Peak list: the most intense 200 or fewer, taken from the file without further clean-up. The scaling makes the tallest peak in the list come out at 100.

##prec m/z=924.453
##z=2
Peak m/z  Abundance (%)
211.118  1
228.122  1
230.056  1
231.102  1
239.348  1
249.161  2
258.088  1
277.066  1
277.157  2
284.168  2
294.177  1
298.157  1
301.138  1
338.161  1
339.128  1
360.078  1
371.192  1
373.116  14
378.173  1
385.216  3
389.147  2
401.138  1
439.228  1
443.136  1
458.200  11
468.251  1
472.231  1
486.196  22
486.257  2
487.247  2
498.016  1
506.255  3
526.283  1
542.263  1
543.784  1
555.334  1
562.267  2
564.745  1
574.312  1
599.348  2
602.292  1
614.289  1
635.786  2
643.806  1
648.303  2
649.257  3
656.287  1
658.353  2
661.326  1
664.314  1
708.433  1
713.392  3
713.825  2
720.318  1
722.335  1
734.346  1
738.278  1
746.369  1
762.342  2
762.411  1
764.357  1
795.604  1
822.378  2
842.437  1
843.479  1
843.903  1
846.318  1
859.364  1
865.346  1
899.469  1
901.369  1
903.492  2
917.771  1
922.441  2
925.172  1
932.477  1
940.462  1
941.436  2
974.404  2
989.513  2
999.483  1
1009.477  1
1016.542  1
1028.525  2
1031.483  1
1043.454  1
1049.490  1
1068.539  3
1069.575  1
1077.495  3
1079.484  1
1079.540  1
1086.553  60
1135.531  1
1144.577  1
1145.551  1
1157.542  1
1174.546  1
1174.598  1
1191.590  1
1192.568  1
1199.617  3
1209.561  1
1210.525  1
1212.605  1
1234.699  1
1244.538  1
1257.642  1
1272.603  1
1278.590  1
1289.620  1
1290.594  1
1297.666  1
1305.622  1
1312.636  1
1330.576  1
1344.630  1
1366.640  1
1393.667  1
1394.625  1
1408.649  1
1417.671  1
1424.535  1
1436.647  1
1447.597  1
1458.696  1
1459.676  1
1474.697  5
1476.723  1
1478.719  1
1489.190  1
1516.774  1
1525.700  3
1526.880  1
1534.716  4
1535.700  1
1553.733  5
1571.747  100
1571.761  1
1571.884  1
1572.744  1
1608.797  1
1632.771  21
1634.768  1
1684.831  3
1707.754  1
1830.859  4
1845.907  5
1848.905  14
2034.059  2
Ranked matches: {"YIPC(+57.02)DIPFENLTTHK": "near certain, 99%"}
Mods: carbamidomethylation on C4
Explained intensity: 52%
Protein match: Stabilizer of axonemal microtubules 1 (Saxo1, B1AXP3)
Ions assigned: 249.161 -> a_2, 258.088 -> int. PC(+57.02), 277.157 -> b_2, 284.168 -> y_2, 373.116 -> int. PC(+57.02)D, 385.216 -> y_3, 389.147 -> int. C(+57.02)DI, 468.251 -> y_4-H2O, 486.257 -> y_8-H2O++, 543.784 -> y_9++, 599.348 -> y_5, 649.257 -> b_5, 713.392 -> y_6, 762.342 -> b_6, 842.437 -> y_7, 989.513 -> y_8, 1068.539 -> y_9-H2O, 1086.553 -> y_9, 1135.531 -> b_9, 1199.617 -> y_10, 1344.630 -> b_11-H2O, 1474.697 -> y_12, 1553.733 -> y_13-H2O, 1571.747 -> y_13, 1572.744 -> y_13 isotope, 1684.831 -> y_14

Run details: The sample originates from Mus musculus. Protease used: trypsin. Spectrometer: timsTOF Pro. Fragment peaks have been charge-reduced to 1+ wherever their charge could be determined.